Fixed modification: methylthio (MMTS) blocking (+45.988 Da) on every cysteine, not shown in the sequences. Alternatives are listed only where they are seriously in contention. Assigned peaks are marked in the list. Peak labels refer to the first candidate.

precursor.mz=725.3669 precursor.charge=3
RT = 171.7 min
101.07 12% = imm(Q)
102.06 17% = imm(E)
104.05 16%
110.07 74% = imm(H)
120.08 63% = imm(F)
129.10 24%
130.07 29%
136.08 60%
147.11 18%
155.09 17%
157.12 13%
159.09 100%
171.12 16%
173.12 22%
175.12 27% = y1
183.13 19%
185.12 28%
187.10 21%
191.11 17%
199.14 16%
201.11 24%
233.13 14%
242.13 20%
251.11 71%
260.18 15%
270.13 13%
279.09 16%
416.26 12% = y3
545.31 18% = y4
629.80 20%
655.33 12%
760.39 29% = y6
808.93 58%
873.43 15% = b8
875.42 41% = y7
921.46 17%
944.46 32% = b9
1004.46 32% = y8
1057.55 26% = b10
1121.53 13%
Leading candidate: AFGFAHLEALLEDSQELQR, 0.99
Mods: none
Chemical formula: C97H148N26O31
Calculated mass: 2173.0804 Da
Precursor mass error: -0.7 ppm
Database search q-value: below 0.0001
Protein: ubiquitinyl hydrolase 1 (OTUB1, A0A8V0X5G9)
Location: 166-184
Neutral mass: 2173.079 Da

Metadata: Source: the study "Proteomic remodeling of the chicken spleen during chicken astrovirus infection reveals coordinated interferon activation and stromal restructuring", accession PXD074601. Sample source (organism): Gallus gallus. Spleen homogenized in SDS buffer, FASP digestion with trypsin/LysC after TCEP reduction and MMTS alkylation; nanoAcquity UPLC RP-18 160 min gradient, Q Exactive, data-dependent top-12 MS/MS, label-free quantification. Proteolysis: trypsin. Acquired on Q Exactive.